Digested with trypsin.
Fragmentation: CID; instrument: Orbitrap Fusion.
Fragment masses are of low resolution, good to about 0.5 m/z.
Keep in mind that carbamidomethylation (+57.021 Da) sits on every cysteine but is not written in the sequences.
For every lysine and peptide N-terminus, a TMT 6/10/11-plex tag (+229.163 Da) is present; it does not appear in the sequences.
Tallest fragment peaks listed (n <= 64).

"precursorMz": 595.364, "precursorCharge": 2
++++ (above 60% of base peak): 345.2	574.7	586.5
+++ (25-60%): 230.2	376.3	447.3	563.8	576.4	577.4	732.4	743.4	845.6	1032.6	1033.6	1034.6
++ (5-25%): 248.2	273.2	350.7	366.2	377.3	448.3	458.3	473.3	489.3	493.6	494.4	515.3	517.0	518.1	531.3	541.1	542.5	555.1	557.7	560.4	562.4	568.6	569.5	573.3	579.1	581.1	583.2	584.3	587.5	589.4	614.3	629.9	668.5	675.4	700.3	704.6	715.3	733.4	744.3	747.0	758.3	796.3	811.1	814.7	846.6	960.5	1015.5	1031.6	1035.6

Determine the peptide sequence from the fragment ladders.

The precursor at m/z 595.364 with charge 2+ has a neutral mass of 1188.713 Da.

Series: y; read from: C-terminus; start: water plus a proton (19.018):
y1 376.3: +357.3 = K(+229.16)
y2 447.3: +71.0 = A
y3 576.4: +129.1 = E
y4 675.4: +99.0 = V
y5 732.4: +57.0 = G
y6 845.6: +113.2 = L/I
How far from the last y ion to MH+? 344.1 = D with the terminal +229.16

Start at 1.007 (a proton) and follow the b series from the N-terminus:
b1 345.2: +344.2 = D with the terminal +229.16
b2 458.3: +113.1 = L/I
b3 515.3: +57.0 = G
b4 614.3: +99.0 = V
b5 743.4: +129.1 = E
Gap between the last b ion and the whole peptide (MH+, less water): 428.3 = a gap that could be A + K(+229.16)

The peptide matched here is DLGVEAK; its mass is calculated as 1188.712 Da. These steps cannot tell L from I.

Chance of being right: 99%
Fragment matches: {"b1": 345.2, "y1": 376.3, "y1 iso1": 377.3, "y2": 447.3, "y2 iso1": 448.3, "b2": 458.3, "b3": 515.3, "y3": 576.4, "precursor-H2O^2": 586.5, "b4": 614.3, "y4": 675.4, "y5": 732.4, "y5 iso1": 733.4, "b5": 743.4, "b5 iso1": 744.3, "y6": 845.6, "y6 iso1": 846.6}